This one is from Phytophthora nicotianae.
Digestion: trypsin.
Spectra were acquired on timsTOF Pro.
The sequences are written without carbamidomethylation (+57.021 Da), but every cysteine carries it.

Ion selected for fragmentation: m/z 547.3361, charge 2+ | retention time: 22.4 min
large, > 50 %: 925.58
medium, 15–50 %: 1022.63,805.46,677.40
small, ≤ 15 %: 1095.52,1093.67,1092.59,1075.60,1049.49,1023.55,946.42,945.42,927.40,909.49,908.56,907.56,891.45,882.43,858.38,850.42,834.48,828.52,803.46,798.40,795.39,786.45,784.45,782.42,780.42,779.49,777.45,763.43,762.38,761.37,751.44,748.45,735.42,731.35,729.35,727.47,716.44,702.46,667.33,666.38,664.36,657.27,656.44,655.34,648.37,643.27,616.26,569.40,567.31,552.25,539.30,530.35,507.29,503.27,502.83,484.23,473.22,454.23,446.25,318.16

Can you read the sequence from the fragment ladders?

A neutral mass of 1092.658 Da follows from the precursor at m/z 547.3361 with charge 2+.

y ladder from the C-terminus, baseline water + proton = 19.018:
y 569.40: +550.38 = a gap that this step does not resolve
y 656.44: +87.04 = S
y 727.47: +71.03 = A
y 828.52: +101.05 = T
y 925.58: +97.06 = P
y 1022.63: +97.05 = P
Last y ion to whole peptide (MH+): 71.03 = A

b series (read from the N-terminus; start 1.007, a proton):
b 735.42: +734.41 = a gap that this step does not resolve
b 834.48: +99.06 = V
From the last b ion up to MH+ less water: 241.17 = a gap consistent with K + L/I

Given the precursor mass, the b ion at 735.42 and the y ion at 569.40 break bonds that are 210.15 apart: a gap consistent with L/I + P

These steps get as far as APPTAS<gap 210.15>V<gap 241.17>, leaving the gaps open.

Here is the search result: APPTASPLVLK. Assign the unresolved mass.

- PL: calculated 210.137, observed 210.15
- LK: calculated 241.179, observed 241.17
Peptide mass: 1092.654 Da (calculated).

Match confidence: 0.99
Marked peaks: 454.23 -> int(PPTAS) | 567.31 -> int(PTASPL) | 569.40 -> y5 | 656.44 -> y6 | 727.47 -> y7 | 735.42 -> b8 | 828.52 -> y8 | 834.48 -> b9 | 907.56 -> y9-H2O | 908.56 -> y9-NH3 | 925.58 -> y9 | 1022.63 -> y10 | 1093.67 -> p